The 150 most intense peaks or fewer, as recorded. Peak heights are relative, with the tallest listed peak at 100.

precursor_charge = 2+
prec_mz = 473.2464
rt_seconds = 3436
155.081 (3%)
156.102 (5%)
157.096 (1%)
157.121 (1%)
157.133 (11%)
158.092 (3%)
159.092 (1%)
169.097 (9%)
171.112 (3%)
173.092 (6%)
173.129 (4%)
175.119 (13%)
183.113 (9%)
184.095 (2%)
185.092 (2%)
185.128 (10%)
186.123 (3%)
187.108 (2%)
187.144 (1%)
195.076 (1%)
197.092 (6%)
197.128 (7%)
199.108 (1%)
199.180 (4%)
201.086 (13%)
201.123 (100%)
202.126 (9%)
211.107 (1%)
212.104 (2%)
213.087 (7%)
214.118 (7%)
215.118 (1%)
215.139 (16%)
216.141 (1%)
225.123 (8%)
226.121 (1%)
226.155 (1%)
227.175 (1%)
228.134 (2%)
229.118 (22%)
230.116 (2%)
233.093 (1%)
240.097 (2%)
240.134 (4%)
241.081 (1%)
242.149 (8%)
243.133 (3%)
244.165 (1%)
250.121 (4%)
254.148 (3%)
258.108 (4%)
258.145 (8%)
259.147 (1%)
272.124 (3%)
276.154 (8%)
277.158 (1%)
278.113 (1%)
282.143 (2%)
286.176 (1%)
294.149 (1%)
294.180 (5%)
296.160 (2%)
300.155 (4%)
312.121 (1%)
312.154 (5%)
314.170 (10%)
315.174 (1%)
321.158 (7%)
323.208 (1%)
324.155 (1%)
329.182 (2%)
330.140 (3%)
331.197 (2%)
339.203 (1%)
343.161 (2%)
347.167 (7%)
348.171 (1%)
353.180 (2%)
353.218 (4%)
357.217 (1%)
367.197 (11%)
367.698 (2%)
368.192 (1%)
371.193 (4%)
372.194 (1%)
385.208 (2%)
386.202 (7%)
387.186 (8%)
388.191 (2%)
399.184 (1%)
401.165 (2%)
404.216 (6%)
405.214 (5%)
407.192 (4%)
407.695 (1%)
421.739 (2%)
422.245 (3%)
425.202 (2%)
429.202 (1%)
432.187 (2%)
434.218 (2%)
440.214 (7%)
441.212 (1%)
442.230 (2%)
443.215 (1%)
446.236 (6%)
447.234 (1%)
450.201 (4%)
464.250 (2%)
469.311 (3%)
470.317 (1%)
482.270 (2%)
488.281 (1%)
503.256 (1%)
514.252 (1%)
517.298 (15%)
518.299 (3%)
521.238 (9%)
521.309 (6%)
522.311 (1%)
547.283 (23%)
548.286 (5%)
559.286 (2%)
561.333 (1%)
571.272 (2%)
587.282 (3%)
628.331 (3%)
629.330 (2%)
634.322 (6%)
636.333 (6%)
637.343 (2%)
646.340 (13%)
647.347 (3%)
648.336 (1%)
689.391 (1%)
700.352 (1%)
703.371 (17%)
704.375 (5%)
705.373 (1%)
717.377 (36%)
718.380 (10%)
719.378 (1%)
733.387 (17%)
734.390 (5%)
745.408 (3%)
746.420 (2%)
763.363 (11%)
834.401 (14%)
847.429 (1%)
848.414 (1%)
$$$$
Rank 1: DLAELQEK 99%
Cleavages seen: 5 of 7; From protein: Chaperone protein ClpB (clpB, Q5LND5); Location: 447-454; Species: Ruegeria pomeroyi; Measured neutral mass: 944.478 Da
Explained peaks: [(201.12, "a2"), (202.13, "a2 13C"), (211.11, "b2-H2O"), (229.12, "b2"), (258.15, "y2-H2O"), (259.15, "y2-H2O 13C"), (276.15, "y2"), (277.16, "y2 13C"), (282.14, "b3-H2O"), (296.16, "internal-LAE-H2O"), (300.16, "b3"), (314.17, "internal-LAE"), (315.17, "internal-LAE 13C"), (353.18, "internal-ELQ-H2O"), (371.19, "internal-ELQ"), (372.19, "internal-ELQ 13C"), (386.20, "y3-H2O"), (387.19, "y3-NH3"), (388.19, "y3-NH3 13C"), (404.22, "y3"), (429.20, "b4"), (442.23, "internal-AELQ"), (517.30, "y4"), (518.30, "y4 13C"), (628.33, "y5-H2O"), (629.33, "y5-H2O 13C"), (646.34, "y5"), (647.35, "y5 13C"), (700.35, "y6-NH3"), (717.38, "y6"), (718.38, "y6 13C"), (719.38, "y6 13C2")]
Probable second peptide in the scan: VNPDVQFK/2 at m/z 473.75, with b2 214.12, y2 294.18, y4 521.31, y5 636.33, y6 733.39, y7 847.43

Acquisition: Organisms in this study: Alteromonas macleodii and Ruegeria pomeroyi DSS-3. The proteins were cleaved with trypsin. MS used: Orbitrap Fusion.